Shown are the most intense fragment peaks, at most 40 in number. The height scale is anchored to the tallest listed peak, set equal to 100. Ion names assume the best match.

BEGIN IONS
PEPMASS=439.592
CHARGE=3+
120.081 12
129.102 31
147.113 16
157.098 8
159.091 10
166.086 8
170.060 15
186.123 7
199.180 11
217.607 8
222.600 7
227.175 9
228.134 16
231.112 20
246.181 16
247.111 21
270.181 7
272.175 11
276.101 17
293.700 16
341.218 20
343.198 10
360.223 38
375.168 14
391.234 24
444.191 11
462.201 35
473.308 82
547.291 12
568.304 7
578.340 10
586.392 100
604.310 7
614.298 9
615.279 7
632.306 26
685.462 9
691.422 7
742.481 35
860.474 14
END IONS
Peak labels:
147.113: y1
246.181: y2
360.223: y3
473.308: y4
586.392: y5
293.700: y5 2+
685.462: y6
742.481: y7
247.111: b2
375.168: b3
462.201: b4
632.306: b6
129.102: y1-H2O
343.198: y3-NH3
444.191: b4-H2O
614.298: b6-H2O
615.279: b6-NH3
604.310: a6
157.098: int GV
199.180: int LL-CO
227.175: int LL
228.134: int LN
270.181: int LGV
276.101: int M[Oxidation]Q
341.218: int LLN
Best candidate: VM[Oxidation]QSLGVLLNVK
Estimated probability: 0.99
Modified residues: oxidation on M2
Calculated monoisotopic mass: 1315.7534 Da
Explained intensity: 77%
Measured neutral mass: 1315.754 Da
Residues whose order the peaks leave open: V1-M2

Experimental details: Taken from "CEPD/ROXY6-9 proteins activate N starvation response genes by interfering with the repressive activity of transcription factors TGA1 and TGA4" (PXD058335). The origin of the sample is Arabidopsis thaliana. Conditions of this sample: strain: Col-0; material: root; treatment: biotin 150 µM, 1 h; extract: streptavidin pull-down of biotinylated proteins. Protease: trypsin. Mass spectrometer: Q Exactive HF. Fragments with a clear isotope pattern were recalculated as singly charged ions.